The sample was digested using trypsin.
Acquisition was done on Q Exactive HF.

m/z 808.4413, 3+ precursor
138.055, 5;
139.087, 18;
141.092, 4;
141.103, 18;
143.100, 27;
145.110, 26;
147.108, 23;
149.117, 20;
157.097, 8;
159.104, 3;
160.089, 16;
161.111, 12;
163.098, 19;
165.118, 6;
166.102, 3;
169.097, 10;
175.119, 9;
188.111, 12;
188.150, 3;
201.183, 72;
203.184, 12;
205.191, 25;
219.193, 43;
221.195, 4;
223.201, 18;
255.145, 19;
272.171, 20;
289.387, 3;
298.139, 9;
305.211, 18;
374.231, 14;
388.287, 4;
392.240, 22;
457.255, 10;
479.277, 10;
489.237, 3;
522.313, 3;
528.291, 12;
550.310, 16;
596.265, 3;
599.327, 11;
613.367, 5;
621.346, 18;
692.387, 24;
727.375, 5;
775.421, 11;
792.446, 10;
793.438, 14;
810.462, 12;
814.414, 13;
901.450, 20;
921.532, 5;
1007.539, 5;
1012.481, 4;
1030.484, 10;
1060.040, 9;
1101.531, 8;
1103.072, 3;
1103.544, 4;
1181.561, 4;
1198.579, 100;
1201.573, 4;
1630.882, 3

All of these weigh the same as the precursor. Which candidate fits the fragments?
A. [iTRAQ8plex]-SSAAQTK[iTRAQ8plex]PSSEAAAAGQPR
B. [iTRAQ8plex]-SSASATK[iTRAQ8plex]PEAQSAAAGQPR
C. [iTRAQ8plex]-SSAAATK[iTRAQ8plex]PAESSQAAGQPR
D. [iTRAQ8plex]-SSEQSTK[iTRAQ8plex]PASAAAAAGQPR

Candidate C: [iTRAQ8plex]-SSAAATK[iTRAQ8plex]PAESSQAAGQPR.

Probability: 0.99
Ion assignments: y12 1198.58; b5 692.39; b1 392.24; y9 901.45; y2 272.17; y2-NH3 255.15; tag ion 305.21; b4 621.35; int. PA-CO 141.10; b3 550.31; b6 793.44; y8 814.41; y5 528.29; y6 599.33; b6-H2O 775.42; y10 1030.48; int. PA 169.10; b2 479.28; y4 457.26; y1 175.12; int. PAE 298.14; y11 1101.53; b7^2+ 613.37; y7 727.38; y18-H2O^2+ 1007.54; y12-NH3 1181.56; y10-H2O 1012.48; a3 522.31; y13 1630.88